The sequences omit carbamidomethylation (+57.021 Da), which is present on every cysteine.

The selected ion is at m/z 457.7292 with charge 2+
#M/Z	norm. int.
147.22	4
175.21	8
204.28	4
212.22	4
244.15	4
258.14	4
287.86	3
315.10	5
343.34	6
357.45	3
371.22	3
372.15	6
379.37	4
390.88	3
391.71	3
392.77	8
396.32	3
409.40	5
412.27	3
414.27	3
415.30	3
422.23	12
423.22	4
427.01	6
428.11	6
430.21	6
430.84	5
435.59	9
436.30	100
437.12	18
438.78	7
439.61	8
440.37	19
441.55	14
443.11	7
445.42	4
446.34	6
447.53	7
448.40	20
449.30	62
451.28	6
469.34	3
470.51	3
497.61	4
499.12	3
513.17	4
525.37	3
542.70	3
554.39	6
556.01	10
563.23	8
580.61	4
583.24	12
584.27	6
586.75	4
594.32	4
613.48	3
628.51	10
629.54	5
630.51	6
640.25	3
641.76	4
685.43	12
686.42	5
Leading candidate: unknown
Measured neutral mass: 913.444 Da

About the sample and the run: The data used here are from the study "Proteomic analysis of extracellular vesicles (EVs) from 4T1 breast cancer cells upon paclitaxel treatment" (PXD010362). The biological source of the sample is Mus musculus. Experimental condition: strain: 4T1; material: extracellular vesicles; treatment: paclitaxel; time: 72 h; medium: EV-depleted medium with 5% FBS. Spectra were acquired on LTQ Orbitrap Elite. Expect fragment mass errors of up to 0.5 m/z.